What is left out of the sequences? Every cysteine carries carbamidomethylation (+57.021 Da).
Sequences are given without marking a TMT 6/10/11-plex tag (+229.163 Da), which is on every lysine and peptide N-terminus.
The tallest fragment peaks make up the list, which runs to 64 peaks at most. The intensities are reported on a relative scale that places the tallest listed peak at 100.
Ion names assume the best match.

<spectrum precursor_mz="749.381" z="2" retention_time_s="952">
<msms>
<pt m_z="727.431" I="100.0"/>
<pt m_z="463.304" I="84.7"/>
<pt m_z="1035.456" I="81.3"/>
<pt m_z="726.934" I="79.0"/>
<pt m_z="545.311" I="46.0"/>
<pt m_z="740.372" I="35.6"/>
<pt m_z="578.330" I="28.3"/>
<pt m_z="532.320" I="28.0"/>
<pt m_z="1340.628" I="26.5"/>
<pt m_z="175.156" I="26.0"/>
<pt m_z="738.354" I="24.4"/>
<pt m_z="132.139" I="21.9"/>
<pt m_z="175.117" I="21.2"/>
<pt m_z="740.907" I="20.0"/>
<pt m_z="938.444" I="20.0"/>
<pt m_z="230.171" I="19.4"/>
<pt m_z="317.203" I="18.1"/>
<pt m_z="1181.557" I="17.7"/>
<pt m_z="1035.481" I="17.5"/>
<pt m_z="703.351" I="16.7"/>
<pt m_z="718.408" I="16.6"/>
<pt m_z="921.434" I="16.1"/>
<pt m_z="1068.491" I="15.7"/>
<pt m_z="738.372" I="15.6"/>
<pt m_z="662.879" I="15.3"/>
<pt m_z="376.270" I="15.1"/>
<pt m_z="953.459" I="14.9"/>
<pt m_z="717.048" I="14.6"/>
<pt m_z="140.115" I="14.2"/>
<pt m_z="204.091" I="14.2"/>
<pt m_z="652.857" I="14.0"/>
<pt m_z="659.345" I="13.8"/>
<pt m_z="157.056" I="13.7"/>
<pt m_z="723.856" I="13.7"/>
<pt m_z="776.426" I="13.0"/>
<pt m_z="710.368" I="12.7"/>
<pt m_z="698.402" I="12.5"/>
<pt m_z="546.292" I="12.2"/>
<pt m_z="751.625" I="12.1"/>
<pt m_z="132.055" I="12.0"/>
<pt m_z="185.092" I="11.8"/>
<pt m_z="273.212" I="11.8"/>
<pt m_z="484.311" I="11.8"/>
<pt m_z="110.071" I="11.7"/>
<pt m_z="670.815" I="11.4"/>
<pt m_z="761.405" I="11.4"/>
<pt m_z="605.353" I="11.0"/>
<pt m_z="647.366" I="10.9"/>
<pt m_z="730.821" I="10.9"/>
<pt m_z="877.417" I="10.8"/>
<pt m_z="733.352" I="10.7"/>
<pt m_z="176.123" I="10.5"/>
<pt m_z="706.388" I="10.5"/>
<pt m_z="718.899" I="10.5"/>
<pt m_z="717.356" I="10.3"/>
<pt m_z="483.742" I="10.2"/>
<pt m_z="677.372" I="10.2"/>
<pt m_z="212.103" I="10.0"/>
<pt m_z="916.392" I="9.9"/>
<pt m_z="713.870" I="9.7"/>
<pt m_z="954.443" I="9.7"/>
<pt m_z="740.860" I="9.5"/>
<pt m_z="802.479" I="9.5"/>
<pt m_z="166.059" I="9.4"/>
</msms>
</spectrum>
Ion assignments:
| m/z | ion |
|---|---|
| 230.171 | intact tag |
| 317.203 | b1 |
| 376.270 | y1 |
| 463.304 | y2 |
| 545.311 | b3 |
| 578.330 | y3 |
| 659.345 | b4 |
| 738.372 | y4 |
| 740.372 | p-H2O++ |
| 740.860 | p-NH3++ |
| 953.459 | y6 |
| 1035.456 | b7 |
| 1068.491 | y7 |
| 1181.557 | y8 |
Peptide: SIDNTCDSK - confident
Modified residues: only the fixed ones | Chemical formula: C55[13C]8H106N14[15N]2O23S | Matched intensity: 33% | Bond coverage: 8 of 8 | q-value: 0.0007 | Protein: SSD domain-containing protein (HaLaN_03903, A0A699YLX5) | Order taken from the database: none

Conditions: The sample: organism: Haematococcus pluvialis; material: extracellular vesicles from culture medium; treatment: high light (350 µmol/m2/s) and sodium acetate (45 mM) stress; extract: exosome protein extraction kit, tryptic peptides; method: TMT labelling, HPLC fractionation, LC-MS/MS. Digestion protease: trypsin.